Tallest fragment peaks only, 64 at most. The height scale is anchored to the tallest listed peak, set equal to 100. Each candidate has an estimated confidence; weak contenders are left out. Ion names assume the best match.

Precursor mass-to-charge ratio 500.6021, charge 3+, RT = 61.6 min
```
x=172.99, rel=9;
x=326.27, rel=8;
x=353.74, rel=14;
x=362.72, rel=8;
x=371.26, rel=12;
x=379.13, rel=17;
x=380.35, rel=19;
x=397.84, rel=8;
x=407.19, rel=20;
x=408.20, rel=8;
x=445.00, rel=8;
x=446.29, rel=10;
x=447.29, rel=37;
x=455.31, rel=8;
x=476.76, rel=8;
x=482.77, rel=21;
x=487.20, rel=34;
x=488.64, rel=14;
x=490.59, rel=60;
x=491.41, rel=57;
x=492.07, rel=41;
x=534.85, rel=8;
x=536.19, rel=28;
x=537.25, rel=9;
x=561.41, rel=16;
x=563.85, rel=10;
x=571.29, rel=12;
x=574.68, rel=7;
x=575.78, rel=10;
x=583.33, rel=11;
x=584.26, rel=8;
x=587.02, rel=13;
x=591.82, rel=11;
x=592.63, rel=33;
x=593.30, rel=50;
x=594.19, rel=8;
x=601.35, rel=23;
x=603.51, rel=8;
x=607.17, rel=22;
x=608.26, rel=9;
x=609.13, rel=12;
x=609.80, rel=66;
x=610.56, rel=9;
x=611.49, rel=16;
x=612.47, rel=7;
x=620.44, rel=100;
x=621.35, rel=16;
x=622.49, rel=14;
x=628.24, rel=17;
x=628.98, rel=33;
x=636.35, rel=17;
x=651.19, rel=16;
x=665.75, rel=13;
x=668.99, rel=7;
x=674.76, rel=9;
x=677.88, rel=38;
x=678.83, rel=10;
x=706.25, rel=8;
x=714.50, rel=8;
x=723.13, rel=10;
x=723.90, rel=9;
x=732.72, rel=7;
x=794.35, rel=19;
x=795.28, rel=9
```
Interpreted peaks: y3 +TCR = 379.13; y4 +L = 492.07; y5 +D = 607.17; y6 +V = 706.25; y6^2 = 353.74; b8 = 794.35; b8^2 = 397.84; b11^2 +VDL = 561.41; b8 M+1 = 795.28
Candidate sequences:
- VPTPNVSVVDLTCR - 0.65
Neutral mass: 1498.784 Da

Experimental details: Proteins were digested with trypsin. Fragmentation was carried out by CID. Fragment masses are of low resolution, good to about 0.5 m/z.